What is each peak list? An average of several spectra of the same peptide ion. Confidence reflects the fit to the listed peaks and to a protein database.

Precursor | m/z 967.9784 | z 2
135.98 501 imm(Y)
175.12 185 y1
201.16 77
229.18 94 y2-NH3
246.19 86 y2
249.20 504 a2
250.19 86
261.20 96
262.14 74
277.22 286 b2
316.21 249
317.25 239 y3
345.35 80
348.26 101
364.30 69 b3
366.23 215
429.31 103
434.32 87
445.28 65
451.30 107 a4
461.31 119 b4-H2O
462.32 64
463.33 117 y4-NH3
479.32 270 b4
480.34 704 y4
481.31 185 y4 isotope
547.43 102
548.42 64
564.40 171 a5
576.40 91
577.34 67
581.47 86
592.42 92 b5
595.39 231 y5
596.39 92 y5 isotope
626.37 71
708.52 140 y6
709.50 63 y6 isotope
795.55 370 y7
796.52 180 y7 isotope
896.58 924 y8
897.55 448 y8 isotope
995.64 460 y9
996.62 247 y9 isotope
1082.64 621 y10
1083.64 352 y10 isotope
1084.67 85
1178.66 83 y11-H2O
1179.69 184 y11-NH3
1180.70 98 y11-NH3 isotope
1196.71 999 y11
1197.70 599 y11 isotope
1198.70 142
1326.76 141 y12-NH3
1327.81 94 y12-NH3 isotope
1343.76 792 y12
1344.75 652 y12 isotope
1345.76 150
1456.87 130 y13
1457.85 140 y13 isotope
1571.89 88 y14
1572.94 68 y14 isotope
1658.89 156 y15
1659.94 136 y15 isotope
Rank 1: LYSDLFNSVTSLDYAAR, confident
PTMs: none; Molecular formula: C87H131N21O29; Calculated monoisotopic mass: 1933.9422 Da; Explained intensity: 85%; Backbone bonds with an ion: 15 of 16; Stretches of unproven order: L1-Y2

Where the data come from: Organism: Zea mays. MS2 fragmentation method: HCD. Fragment masses are of low resolution, good to about 0.5 m/z.